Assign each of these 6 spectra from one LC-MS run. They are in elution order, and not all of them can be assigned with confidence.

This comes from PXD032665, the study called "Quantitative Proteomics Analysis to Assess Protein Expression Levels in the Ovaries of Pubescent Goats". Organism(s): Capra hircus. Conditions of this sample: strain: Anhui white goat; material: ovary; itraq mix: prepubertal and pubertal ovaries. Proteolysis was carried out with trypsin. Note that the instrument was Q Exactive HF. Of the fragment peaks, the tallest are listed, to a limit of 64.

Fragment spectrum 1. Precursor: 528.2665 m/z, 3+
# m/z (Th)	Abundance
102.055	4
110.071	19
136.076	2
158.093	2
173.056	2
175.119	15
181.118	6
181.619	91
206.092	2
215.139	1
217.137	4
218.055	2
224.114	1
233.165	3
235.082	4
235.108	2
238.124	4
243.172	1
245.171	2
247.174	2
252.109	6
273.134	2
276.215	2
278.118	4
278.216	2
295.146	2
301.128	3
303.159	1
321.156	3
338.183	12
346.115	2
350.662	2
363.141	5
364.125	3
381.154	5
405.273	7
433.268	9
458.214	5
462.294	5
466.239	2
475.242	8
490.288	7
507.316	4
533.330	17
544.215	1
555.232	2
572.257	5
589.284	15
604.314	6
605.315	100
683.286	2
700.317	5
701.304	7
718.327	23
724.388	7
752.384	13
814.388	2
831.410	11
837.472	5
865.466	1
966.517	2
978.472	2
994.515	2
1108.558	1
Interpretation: [+304.2054]-AGD[+57.0215]FLENHYR, 0.60; or other, 0.40
Peak identities: 175.119: y_1 | 338.183: y_2 | 475.242: y_3 | 238.124: y_3 2+ | 589.284: y_4 | 295.146: y_4 2+ | 718.327: y_5 | 831.410: y_6 | 978.472: y_7 | 433.268: b_2 | 605.315: b_3 | 752.384: b_4 | 865.466: b_5 | 994.515: b_6 | 1108.558: b_7 | 158.093: y_1-NH3 | 321.156: y_2-NH3 | 458.214: y_3-NH3 | 572.257: y_4-NH3 | 700.317: y_5-H2O | 701.304: y_5-NH3 | 350.662: y_5-H2O 2+ | 814.388: y_6-NH3 | 405.273: a_2 | 724.388: a_4 | 837.472: a_5 | 966.517: a_6 | 224.114: internal-NH-CO | 252.109: internal-NH | 273.134: internal-HY-CO | 301.128: internal-HY | 363.141: internal-ENH-H2O | 381.154: internal-ENH | 544.215: internal-ENHY | 102.055: immonium E | 110.071: immonium H | 136.076: immonium Y

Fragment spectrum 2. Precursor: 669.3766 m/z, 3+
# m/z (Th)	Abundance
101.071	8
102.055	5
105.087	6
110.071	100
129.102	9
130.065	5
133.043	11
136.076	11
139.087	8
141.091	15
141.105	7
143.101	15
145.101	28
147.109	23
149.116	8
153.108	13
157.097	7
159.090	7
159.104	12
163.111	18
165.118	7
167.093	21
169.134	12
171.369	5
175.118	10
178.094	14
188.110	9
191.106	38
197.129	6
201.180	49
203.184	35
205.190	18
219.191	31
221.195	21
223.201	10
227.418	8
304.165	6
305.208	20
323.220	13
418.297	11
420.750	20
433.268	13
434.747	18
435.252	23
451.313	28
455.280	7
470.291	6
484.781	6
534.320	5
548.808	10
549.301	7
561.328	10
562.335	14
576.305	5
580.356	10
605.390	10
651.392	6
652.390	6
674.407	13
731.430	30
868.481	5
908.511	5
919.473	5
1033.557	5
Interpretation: [+304.2054]-QQLGHVEAWAEK[+304.2054] picked at isotope +2, 0.99
Peak identities: 451.313: y_1 | 580.356: y_2 | 651.392: y_3 | 908.511: y_5 | 433.268: b_1 | 561.328: b_2 | 674.407: b_3 | 731.430: b_4 | 868.481: b_5 | 434.747: b_5 2+ | 548.808: b_7 2+ | 101.071: immonium Q | 102.055: immonium E | 110.071: immonium H | 159.090: immonium W | 305.208: intact tag | 435.252: b_5 2+ 13C | 562.335: b_2 13C | 652.390: y_3 13C

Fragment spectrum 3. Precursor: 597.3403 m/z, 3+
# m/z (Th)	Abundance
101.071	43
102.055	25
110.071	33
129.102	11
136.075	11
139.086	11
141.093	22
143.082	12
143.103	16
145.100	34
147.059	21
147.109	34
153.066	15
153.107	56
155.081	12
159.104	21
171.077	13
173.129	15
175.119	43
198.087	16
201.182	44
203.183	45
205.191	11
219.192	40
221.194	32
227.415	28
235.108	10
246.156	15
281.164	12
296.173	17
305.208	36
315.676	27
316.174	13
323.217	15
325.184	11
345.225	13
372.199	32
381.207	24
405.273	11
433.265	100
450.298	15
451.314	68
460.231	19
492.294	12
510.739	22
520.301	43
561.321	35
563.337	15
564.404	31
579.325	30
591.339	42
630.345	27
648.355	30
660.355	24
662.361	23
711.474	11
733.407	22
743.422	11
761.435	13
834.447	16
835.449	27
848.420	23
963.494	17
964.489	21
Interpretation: [+304.2054]-SAGAC[+71.0371]TAAAFLK[+304.2054], 0.40; or other, 0.60
Peak identities: 451.314: y_1 | 564.404: y_2 | 711.474: y_3 | 520.301: b_3 | 591.339: b_4 | 848.420: b_6-H2O

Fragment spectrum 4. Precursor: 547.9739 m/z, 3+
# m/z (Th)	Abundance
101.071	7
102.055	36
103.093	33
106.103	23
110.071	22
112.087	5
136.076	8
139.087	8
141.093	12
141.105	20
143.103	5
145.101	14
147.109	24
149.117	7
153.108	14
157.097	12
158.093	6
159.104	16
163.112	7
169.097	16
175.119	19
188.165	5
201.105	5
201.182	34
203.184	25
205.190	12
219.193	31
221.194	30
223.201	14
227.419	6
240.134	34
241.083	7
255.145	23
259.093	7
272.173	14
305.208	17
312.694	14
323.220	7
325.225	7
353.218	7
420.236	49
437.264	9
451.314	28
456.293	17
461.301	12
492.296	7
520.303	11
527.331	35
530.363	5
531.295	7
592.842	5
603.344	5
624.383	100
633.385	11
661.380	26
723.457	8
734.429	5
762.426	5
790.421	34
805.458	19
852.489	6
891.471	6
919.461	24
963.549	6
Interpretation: [+304.2054]-N[+0.9840]QLEEVPAALPR, 0.99
Peak identities: 175.119: y_1 | 272.173: y_2 | 456.293: y_4 | 527.331: y_5 | 624.383: y_6 | 312.694: y_6 2+ | 723.457: y_7 | 852.489: y_8 | 420.236: b_1 | 661.380: b_3 | 790.421: b_4 | 919.461: b_5 | 158.093: y_1-NH3 | 255.145: y_2-NH3 | 520.303: a_2 | 633.385: a_3 | 762.426: a_4 | 891.471: a_5 | 240.134: internal-PAA | 353.218: internal-PAAL | 101.071: immonium Q | 102.055: immonium E | 112.087: immonium R-NH3

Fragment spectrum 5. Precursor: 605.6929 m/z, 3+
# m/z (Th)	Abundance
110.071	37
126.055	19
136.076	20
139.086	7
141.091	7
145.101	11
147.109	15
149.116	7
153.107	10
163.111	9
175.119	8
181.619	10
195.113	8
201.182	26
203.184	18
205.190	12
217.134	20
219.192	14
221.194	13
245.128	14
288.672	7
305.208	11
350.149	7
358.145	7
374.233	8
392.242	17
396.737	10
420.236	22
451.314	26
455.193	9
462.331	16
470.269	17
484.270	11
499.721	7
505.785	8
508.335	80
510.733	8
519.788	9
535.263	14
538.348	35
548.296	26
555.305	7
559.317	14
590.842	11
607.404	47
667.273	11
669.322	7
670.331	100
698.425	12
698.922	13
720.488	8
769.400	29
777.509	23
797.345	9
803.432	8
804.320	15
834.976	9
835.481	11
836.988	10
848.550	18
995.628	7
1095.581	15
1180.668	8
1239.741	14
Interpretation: [+304.2054]-DRPFFQGLVK[+304.2054], 0.70; or other, 0.30
Peak identities: 451.314: y_1 | 720.488: y_4 | 848.550: y_5 | 995.628: y_6 | 1239.741: y_8 | 698.425: y_9 2+ | 420.236: b_1 | 288.672: b_2 2+ | 484.270: b_5 2+ | 1095.581: b_6 | 548.296: b_6 2+ | 559.317: b_2-NH3 | 803.432: b_4-NH3 | 392.242: a_1 | 698.922: y_9 2+ 13C

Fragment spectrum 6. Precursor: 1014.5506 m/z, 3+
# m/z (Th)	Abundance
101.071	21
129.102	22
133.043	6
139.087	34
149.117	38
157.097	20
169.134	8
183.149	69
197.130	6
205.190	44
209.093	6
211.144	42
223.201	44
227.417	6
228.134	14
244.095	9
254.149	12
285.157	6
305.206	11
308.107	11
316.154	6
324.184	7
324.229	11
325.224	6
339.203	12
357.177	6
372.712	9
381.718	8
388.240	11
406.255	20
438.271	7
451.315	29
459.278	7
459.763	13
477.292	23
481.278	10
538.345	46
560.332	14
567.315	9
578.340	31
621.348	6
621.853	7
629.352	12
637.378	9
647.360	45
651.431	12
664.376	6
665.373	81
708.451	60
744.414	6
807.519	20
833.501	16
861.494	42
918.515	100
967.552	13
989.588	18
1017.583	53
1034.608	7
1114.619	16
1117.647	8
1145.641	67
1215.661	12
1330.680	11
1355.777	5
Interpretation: [+304.2054]-TATSPVGVQPILNEN[+0.9840]TFC[+57.0215]VGLSK[+304.2054], 0.60; or [+304.2054]-TATSPVGVQPILN[+0.9840]ENTFC[+57.0215]VGLSK[+304.2054], 0.20; or [+304.2054]-TATSPVGVQPILNENTFC[+57.0215]VGLSK[+304.2054] picked at isotope +1, 0.05
Peak identities (top candidate): 451.315: y_1 | 538.345: y_2 | 651.431: y_3 | 708.451: y_4 | 807.519: y_5 | 967.552: y_6 | 1114.619: y_7 | 1215.661: y_8 | 1330.680: y_9 | 406.255: b_1 | 477.292: b_2 | 578.340: b_3 | 665.373: b_4 | 861.494: b_6 | 918.515: b_7 | 1017.583: b_8 | 1145.641: b_9 | 1355.777: b_11 | 459.278: b_2-H2O | 560.332: b_3-H2O | 647.360: b_4-H2O | 744.414: b_5-H2O | 637.378: a_4 | 833.501: a_6 | 989.588: a_8 | 1117.647: a_9 | 129.102: internal-VG-CO | 157.097: internal-VG | 183.149: internal-PI-CO | 211.144: internal-PI | 228.134: internal-VQ | 254.149: internal-PVG | 308.107: internal-FC[+57.0215] | 339.203: internal-QPI | 357.177: internal-LNE | 438.271: internal-VQPI | 101.071: immonium Q | 133.043: immonium C(cam)